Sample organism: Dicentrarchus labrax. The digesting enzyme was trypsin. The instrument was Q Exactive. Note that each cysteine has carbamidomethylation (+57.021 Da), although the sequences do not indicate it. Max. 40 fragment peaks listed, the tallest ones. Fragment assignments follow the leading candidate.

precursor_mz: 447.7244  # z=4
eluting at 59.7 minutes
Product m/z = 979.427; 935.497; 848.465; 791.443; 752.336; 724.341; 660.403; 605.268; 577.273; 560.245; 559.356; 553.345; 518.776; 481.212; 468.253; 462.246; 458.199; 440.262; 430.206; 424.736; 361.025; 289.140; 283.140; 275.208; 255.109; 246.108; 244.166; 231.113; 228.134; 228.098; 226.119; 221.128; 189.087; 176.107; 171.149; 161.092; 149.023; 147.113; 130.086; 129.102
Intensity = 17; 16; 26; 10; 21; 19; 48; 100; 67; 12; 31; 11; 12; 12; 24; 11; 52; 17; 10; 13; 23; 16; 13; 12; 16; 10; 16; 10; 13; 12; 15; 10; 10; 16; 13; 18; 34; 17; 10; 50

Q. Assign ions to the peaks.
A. 147.113 = y1 +K, 275.208 = y2 +K, 559.356 = y5 +LGN, 660.403 = y6 +T, 791.443 = y7 +M, 848.465 = y8 +G, 424.736 = y8^2+, 935.497 = y9 +S, 468.253 = y9^2+, 518.776 = y10^2+ +T, 458.199 = b4, 605.268 = b5 +F, 752.336 = b6 +F, 129.102 = y1-H2O, 130.086 = y1-NH3, 255.109 = b2-NH3, 979.427 = b9-H2O, 430.206 = a4, 577.273 = a5, 724.341 = a6, 161.092 = TS-CO internal, 189.087 = TS internal, 228.098 = TSG-H2O internal, 246.108 = TSG internal

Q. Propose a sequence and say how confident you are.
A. DREGFFTSGMTLGNKK
How sure: confident

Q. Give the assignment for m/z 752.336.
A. The ion observed at m/z 752.336 is b6. It represents the first 6 residues (DREGFF), charge 1+.

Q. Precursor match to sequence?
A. m/z (calc) = 447.7241; error = +0.7 ppm.